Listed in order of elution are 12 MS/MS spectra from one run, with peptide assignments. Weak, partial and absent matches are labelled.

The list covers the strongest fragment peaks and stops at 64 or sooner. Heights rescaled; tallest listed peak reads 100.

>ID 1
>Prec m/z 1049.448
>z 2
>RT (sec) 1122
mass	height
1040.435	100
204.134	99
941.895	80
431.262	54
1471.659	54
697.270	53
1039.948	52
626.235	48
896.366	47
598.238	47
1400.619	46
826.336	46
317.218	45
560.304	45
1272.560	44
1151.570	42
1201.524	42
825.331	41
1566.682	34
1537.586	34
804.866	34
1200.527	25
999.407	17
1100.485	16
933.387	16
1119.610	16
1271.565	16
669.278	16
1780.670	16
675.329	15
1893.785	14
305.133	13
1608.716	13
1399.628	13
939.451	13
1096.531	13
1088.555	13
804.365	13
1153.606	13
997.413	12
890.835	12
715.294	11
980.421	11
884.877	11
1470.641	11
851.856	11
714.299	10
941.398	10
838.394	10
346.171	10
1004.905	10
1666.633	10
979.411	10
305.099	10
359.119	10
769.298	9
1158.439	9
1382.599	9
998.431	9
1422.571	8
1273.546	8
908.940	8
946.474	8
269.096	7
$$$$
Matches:
- VDNC(cam)HAQATC(cam)TYDENLGK selected as M+2 [very high]
Molecular formula: C84H130N26O33S2; Backbone bonds with an ion: 14 of 17; Measured neutral mass: 2096.881 Da (M+2 peak)
Ions assigned: y2 at 204.13, y16²⁺+i at 941.90, y4 at 431.26, b6 at 697.27, b5 at 626.24, b8 at 896.37, a5 at 598.24, y12+i at 1400.62, b7+i at 826.34, y3 at 317.22, y5 at 560.30, y11+i at 1272.56, y10+i at 1201.52, b7 at 825.33, y14²⁺+i at 804.87, y10 at 1200.53, y11 at 1271.57, a6 at 669.28, y6 at 675.33, y12 at 1399.63, y8 at 939.45, y14²⁺ at 804.37, b9 at 997.41, b9-H2O+i at 980.42, y13 at 1470.64, y16²⁺ at 941.40, y7 at 838.39, b9-H2O at 979.41, internal-DEN at 359.12, y12-NH3 at 1382.60

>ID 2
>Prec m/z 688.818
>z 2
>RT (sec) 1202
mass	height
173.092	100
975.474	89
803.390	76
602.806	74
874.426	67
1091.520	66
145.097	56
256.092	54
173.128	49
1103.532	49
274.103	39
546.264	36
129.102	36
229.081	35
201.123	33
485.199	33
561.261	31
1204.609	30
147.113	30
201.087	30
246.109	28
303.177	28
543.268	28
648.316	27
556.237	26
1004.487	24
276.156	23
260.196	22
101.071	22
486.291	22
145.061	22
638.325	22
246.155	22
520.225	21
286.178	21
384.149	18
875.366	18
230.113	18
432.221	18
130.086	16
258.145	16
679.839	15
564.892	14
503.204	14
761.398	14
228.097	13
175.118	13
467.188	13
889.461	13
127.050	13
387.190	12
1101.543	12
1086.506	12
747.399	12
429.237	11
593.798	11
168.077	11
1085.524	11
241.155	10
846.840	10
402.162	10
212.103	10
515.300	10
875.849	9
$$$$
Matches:
- (cam)-DTQTALEEEQR [moderate]
Measured neutral mass: 1375.621 Da
Ions assigned: y8 at 975.47, y6 at 803.39, y7 at 874.43, b2-H2O at 256.09, y9 at 1103.53, b2 at 274.10, b4-H2O at 485.20, y4 at 561.26, a2 at 246.11, y2 at 303.18, y9-H2O²⁺ at 543.27, b5-H2O at 556.24, immonium Q at 101.07, a1 at 145.06, internal-TAL at 286.18, b3-H2O at 384.15, y3 at 432.22, b4 at 503.20, y1 at 175.12, y9-NH3 at 1086.51, y9-H2O at 1085.52, b3 at 402.16

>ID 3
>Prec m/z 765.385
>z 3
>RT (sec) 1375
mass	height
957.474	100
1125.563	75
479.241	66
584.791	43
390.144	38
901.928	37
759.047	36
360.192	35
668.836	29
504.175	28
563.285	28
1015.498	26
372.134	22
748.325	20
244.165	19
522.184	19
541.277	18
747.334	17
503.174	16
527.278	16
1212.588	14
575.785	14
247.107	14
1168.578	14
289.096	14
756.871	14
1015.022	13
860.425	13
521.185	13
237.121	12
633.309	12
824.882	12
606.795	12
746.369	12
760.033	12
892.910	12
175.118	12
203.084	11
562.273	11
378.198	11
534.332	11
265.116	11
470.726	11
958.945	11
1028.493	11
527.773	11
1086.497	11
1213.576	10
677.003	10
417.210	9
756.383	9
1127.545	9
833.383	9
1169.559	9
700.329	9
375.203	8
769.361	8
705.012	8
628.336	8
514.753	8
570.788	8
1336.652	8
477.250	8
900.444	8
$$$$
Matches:
- YTLLHQSTHSPAPNTNENIR selected as M+1 [very high]
Molecular formula: C98H153N31O33; Backbone bonds with an ion: 12 of 19; Measured neutral mass: 2293.133 Da (M+1 peak)
Ions assigned: y8 at 957.47, y10 at 1125.56, y8²⁺ at 479.24, b10²⁺ at 584.79, y16²⁺ at 901.93, parent-H2O³⁺ at 759.05, b3-H2O at 360.19, b12²⁺ at 668.84, y10²⁺ at 563.29, b9²⁺ at 541.28, y11 at 1212.59, b10-H2O²⁺ at 575.79, b2-H2O at 247.11, b10 at 1168.58, y18²⁺ at 1015.02, y7 at 860.43, a2 at 237.12, b11²⁺ at 633.31, y15-NH3²⁺ at 824.88, y11²⁺ at 606.80, y6 at 746.37, y16-H2O²⁺ at 892.91, y1 at 175.12, b3 at 378.20, b2 at 265.12, y8-NH3²⁺ at 470.73, y9 at 1028.49, y15²⁺ at 833.38, y14²⁺ at 769.36, b5 at 628.34, y9²⁺ at 514.75, b12 at 1336.65

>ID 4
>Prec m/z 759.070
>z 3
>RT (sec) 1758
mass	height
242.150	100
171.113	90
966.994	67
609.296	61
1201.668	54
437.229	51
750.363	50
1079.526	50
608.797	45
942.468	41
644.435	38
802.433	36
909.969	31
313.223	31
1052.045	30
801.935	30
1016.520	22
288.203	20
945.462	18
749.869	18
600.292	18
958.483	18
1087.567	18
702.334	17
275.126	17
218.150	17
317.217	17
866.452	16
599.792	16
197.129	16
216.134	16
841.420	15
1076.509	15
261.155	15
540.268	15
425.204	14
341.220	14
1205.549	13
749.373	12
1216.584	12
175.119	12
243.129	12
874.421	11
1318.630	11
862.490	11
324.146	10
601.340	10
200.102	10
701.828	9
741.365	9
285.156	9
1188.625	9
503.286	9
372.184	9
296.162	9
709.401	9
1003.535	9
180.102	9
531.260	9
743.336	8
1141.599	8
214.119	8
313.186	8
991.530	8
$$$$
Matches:
- VAAVNSEGESKPLETETTIVAK selected as M+2 [very high]
Molecular formula: C97H165N25O37; Backbone bonds with an ion: 12 of 21; Measured neutral mass: 2274.188 Da (M+2 peak)
Ions assigned: b3 at 242.15, b2 at 171.11, y18²⁺ at 966.99, y11 at 1201.67, y15²⁺+i at 802.43, y17²⁺ at 909.97, a4 at 313.22, y20²⁺ at 1052.05, y15²⁺ at 801.94, y19²⁺ at 1016.52, y18-NH3²⁺ at 958.48, y21²⁺ at 1087.57, y2 at 218.15, y3 at 317.22, y16²⁺ at 866.45, b4 at 341.22, y8 at 862.49, y11²⁺ at 601.34, internal-AVN at 285.16, internal-SKP at 313.19, y9 at 991.53

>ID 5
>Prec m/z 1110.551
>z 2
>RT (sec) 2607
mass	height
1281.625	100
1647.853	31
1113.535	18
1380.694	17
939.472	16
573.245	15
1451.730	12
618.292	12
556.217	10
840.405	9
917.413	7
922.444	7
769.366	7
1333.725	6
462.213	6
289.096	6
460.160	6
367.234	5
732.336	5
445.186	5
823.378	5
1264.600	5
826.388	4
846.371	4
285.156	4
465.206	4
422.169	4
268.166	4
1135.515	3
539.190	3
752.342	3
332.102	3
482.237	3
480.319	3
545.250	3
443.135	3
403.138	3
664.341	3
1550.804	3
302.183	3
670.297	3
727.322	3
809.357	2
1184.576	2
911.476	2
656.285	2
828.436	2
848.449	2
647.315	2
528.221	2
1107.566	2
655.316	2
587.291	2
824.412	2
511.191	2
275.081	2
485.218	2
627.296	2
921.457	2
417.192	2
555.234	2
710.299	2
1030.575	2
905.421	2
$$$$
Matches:
- IGNC(cam)QPVAVPAPVANNPVC(cam)DK [moderate]
Measured neutral mass: 2219.087 Da
Ions assigned: y12 at 1281.63, y16 at 1647.85, y10 at 1113.54, y13 at 1380.69, b9 at 939.47, b5 at 573.25, y14 at 1451.73, y5 at 618.29, b5-NH3 at 556.22, b8 at 840.41, y8 at 917.41, b9-NH3 at 922.44, b7 at 769.37, internal-C(cam)Q at 289.10, internal-GNC(cam)Q at 460.16, internal-PVAV at 367.23, y6 at 732.34, b4 at 445.19, b8-NH3 at 823.38, y12-NH3 at 1264.60, y7 at 846.37, b3 at 285.16, y3 at 422.17, internal-PVA at 268.17, b7-NH3 at 752.34, internal-GNC(cam) at 332.10, a5 at 545.25, internal-NC(cam)Q at 403.14, y15 at 1550.80, b6 at 670.30, y11 at 1184.58, a9 at 911.48, b11 at 1107.57, internal-NC(cam) at 275.08, internal-C(cam)QPV at 485.22, b9-H2O at 921.46, a4 at 417.19, b5-H2O at 555.23

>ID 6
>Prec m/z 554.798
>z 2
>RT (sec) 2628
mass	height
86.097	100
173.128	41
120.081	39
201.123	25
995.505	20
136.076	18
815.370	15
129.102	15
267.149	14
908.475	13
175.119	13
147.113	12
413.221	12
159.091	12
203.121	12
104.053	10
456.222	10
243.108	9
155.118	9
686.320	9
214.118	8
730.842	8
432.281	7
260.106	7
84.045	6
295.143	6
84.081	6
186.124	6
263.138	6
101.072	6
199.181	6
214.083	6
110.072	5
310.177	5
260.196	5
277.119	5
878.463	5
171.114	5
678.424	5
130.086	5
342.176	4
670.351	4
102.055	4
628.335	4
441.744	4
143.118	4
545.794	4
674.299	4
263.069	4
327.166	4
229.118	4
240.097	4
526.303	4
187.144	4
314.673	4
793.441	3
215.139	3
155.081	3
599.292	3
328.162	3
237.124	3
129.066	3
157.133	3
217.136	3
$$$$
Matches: no confident match
Measured neutral mass: 1107.581 Da

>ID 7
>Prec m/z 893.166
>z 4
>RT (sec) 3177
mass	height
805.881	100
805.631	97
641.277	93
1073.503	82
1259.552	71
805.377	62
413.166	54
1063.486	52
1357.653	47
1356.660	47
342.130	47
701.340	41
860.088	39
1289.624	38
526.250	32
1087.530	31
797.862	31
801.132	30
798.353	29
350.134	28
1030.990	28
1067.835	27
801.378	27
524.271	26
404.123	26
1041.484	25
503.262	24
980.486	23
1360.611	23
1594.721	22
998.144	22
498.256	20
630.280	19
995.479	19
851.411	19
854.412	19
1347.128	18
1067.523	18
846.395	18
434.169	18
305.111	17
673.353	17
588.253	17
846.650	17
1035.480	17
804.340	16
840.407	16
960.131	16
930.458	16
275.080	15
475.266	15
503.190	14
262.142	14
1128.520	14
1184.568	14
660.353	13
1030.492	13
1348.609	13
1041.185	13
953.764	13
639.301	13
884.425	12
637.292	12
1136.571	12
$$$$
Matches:
- DAYPEDAIDPINKPTFWPHTPEEQHDYVDK selected as M+2 [high]
Molecular formula: C162H227N39O53; Backbone bonds with an ion: 12 of 29; Measured neutral mass: 3568.635 Da (M+2 peak)
Ions assigned: internal-PEDAID at 641.28, y27³⁺ at 1073.50, y10 at 1259.55, internal-PEDA at 413.17, y17²⁺ at 1063.49, internal-PED at 342.13, y21³⁺ at 860.09, y21²⁺ at 1289.62, internal-PEDAI at 526.25, y13²⁺ at 797.86, b3 at 350.13, y4 at 524.27, y11 at 1360.61, y13 at 1594.72, y25³⁺ at 998.14, y10²⁺ at 630.28, y22²⁺ at 1347.13, y2 at 262.14, y19²⁺ at 1184.57, y5 at 639.30

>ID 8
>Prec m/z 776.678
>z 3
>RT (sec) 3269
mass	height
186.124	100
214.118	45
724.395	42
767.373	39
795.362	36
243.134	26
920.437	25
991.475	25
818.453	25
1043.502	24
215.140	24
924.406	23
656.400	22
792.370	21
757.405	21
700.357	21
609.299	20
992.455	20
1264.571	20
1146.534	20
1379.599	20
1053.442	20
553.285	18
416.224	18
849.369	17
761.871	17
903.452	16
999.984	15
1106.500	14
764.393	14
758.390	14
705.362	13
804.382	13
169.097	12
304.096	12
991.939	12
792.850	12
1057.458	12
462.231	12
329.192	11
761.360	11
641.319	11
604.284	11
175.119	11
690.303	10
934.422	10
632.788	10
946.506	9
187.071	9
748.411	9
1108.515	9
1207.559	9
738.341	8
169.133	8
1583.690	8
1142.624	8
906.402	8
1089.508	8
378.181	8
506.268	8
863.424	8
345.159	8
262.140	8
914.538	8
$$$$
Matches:
- NVMDGLNGFDGTDAGYFHSGPR selected as M+1 [very high]
Molecular formula: C100H143N29O34S; Backbone bonds with an ion: 17 of 21; Measured neutral mass: 2327.012 Da (M+1 peak)
Ions assigned: a2 at 186.12, b2 at 214.12, y8 at 920.44, y9 at 991.48, y6 at 700.36, y12 at 1264.57, y13 at 1379.60, y5 at 553.29, y4 at 416.22, y16²⁺ at 849.37, y10 at 1106.50, internal-MDG at 304.10, y19²⁺ at 991.94, y20²⁺ at 1057.46, y3 at 329.19, y11²⁺ at 604.28, y1 at 175.12, y13²⁺ at 690.30, y18²⁺ at 934.42, y12²⁺ at 632.79, internal-DA at 187.07, y11 at 1207.56, y15 at 1583.69, y7 at 863.42, b3 at 345.16

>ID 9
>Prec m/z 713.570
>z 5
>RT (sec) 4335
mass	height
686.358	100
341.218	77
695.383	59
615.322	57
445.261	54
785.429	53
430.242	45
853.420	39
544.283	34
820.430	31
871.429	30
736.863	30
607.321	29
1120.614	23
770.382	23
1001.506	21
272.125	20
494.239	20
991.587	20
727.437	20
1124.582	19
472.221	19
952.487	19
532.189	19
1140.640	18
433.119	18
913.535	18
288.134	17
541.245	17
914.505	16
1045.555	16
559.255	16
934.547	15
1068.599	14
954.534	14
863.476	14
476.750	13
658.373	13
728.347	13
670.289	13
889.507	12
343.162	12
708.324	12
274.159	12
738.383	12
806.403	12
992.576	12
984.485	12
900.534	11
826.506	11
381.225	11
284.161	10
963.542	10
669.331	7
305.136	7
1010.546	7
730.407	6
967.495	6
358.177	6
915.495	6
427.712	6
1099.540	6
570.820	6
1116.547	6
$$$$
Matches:
- NIHEIYTVEGPAAFLHILAPPYNSEVAANPSAR selected as M+2 [high]
Molecular formula: C162H245N43O48; Backbone bonds with an ion: 13 of 32; Measured neutral mass: 3562.814 Da (M+2 peak)
Ions assigned: y7 at 686.36, y6 at 615.32, y8 at 785.43, y4 at 430.24, b7-H2O at 853.42, y5 at 544.28, b7 at 871.43, y14²⁺ at 736.86, b5 at 607.32, b6 at 770.38, y10 at 1001.51, b4 at 494.24, internal-PPYN at 472.22, b8-H2O at 952.49, b19²⁺ at 1045.56, internal-PPYNS at 559.26, b8-H2O²⁺ at 476.75, y14-NH3²⁺ at 728.35, y10-NH3 at 984.49, y7-NH3 at 669.33, y19²⁺ at 1010.55, internal-PPY at 358.18, b7-NH3²⁺ at 427.71, b9 at 1099.54

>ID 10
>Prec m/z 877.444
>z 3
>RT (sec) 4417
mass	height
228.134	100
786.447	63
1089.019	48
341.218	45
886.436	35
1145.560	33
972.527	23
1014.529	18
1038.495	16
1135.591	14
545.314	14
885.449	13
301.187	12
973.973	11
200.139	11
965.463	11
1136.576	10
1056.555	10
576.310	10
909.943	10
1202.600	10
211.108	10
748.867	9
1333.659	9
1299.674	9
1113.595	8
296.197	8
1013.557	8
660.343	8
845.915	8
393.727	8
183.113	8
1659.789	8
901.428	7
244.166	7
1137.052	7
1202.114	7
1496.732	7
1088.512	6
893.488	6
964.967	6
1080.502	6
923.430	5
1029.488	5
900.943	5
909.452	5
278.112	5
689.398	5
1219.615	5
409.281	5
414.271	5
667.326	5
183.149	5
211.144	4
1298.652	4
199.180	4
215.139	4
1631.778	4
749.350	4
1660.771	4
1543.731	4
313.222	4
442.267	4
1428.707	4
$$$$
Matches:
- LNILTEQQFDEWVKPEN(deam)MLGPK [very high]
Molecular formula: C119H184N28O37S; Backbone bonds with an ion: 18 of 21; Measured neutral mass: 2629.310 Da
Ions assigned: b2 at 228.13, y18²⁺ at 1089.02, b3 at 341.22, y8 at 886.44, y19²⁺ at 1145.56, y9 at 1014.53, y17²⁺ at 1038.50, y5 at 545.31, y3 at 301.19, y16²⁺ at 973.97, a2 at 200.14, y16-NH3²⁺ at 965.46, y15²⁺ at 909.94, b10 at 1202.60, b2-NH3 at 211.11, y11 at 1299.67, y10 at 1113.60, y6 at 660.34, y14²⁺ at 845.92, y15-NH3²⁺ at 901.43, y2 at 244.17, y19-NH3²⁺ at 1137.05, y20²⁺ at 1202.11, y16-H2O²⁺ at 964.97, y18-NH3²⁺ at 1080.50, y17-H2O²⁺ at 1029.49, y15-H2O²⁺ at 900.94, y4 at 414.27, internal-LT at 215.14, y13 at 1543.73, a3 at 313.22, internal-NILT at 442.27, y12 at 1428.71

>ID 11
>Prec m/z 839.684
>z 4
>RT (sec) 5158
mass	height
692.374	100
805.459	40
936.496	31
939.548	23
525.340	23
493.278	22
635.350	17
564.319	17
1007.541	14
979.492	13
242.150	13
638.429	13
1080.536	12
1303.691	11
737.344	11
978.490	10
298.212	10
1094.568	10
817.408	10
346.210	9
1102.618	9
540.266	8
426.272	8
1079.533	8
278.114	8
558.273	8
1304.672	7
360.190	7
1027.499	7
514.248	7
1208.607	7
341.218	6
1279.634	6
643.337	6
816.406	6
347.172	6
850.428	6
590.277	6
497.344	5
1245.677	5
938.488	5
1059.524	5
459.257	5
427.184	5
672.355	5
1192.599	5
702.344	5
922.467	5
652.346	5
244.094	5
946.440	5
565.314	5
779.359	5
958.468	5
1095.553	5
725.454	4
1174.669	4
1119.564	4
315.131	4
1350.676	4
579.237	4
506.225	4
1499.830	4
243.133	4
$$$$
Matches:
- AILQVLSDVYNSPVYVQDAANSAMLGAAFQAK selected as M+1 [very high]
Molecular formula: C150H236N38O47S; Backbone bonds with an ion: 21 of 31; Measured neutral mass: 3354.707 Da (M+1 peak)
Ions assigned: y7 at 692.37, y8 at 805.46, y9 at 936.50, b9 at 939.55, b5 at 525.34, y4 at 493.28, y6 at 635.35, y5 at 564.32, y10 at 1007.54, internal-LQ at 242.15, b6 at 638.43, b12 at 1303.69, b3 at 298.21, y11 at 1094.57, y3 at 346.21, b10 at 1102.62, b4 at 426.27, internal-YN at 278.11, internal-PVY at 360.19, y12 at 1208.61, internal-LQV at 341.22, y13 at 1279.63, internal-AFQ at 347.17, a5 at 497.34, internal-PVYVQD at 702.34, internal-QD at 244.09, b7 at 725.45, internal-QDA at 315.13, y14 at 1350.68, internal-YVQD at 506.23, b14 at 1499.83

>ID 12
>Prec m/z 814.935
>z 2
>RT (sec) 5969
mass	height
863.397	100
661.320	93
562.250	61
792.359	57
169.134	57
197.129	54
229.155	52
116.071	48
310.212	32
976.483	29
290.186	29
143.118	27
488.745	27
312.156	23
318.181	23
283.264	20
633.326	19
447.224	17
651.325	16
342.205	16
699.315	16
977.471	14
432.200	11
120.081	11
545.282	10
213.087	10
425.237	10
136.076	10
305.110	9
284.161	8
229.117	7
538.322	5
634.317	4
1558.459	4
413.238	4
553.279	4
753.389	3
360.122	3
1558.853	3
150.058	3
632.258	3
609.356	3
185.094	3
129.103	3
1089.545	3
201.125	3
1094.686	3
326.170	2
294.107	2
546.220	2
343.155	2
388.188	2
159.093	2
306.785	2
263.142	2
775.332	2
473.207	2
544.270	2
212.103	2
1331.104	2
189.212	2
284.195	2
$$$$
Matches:
- (cam)-IFEDVMAILDPVLP [moderate]
Measured neutral mass: 1627.855 Da
Ions assigned: b7 at 863.40, b5 at 661.32, b4 at 562.25, b6 at 792.36, internal-PV-CO at 169.13, internal-PV at 197.13, y2 at 229.16, y1 at 116.07, y3-H2O at 310.21, b8 at 976.48, a2 at 290.19, a1 at 143.12, internal-DPV at 312.16, b2 at 318.18, a5 at 633.33, b3 at 447.22, internal-ILD at 342.21, immonium F at 120.08, internal-DP at 213.09, internal-LDPV at 425.24, internal-LD at 229.12, internal-AILD at 413.24, internal-DP-CO at 185.09, internal-LD-CO at 201.13, internal-LDP at 326.17

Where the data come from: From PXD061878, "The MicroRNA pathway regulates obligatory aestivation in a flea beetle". organism=Psylliodes chrysocephalus. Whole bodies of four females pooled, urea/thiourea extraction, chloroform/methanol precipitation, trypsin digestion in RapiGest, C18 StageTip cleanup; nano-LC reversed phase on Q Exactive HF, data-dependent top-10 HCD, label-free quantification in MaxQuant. Recorded for this sample: material: whole body, adult females (pool of 4). The digesting enzyme was trypsin. The fragments were produced by HCD.